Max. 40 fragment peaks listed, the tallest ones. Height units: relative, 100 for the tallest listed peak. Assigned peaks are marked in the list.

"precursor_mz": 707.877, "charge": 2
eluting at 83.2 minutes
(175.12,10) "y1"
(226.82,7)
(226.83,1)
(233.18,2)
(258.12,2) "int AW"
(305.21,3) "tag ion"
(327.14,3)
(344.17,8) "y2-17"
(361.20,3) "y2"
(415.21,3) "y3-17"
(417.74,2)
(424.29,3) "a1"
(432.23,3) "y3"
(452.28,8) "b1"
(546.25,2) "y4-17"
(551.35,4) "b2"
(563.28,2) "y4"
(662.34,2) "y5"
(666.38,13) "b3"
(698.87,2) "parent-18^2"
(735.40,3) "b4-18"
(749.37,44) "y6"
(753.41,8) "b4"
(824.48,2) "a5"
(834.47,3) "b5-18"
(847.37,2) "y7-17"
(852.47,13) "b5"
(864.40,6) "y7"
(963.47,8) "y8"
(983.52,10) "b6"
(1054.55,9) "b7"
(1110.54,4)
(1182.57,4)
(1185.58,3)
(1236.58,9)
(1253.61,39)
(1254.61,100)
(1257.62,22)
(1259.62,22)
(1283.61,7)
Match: [+304.2071]-FVDSVMAWR
Match probability: 0.99
Mods: a TMTpro tag on the N-terminus | Molecular formula: C59[13C]7H100N14[15N]2O16S | Monoisotopic mass: 1413.7399 Da | Explained intensity: 44% | Backbone bonds with an ion: 8 of 8 | From protein: Poxvirus G6 (Bd3605, Q6MHE4)

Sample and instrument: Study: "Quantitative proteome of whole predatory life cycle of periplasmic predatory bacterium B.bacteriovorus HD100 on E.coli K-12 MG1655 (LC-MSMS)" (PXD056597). The sample under study is from Bdellovibrio bacteriovorus HD100. Conditions of this sample: strain: HD100 and K-12 MG1655; material: cell pellet; genotype: wild type; medium: Ca/HEPES buffer. Digestion was done with trypsin. Spectra were acquired on Orbitrap Fusion Lumos.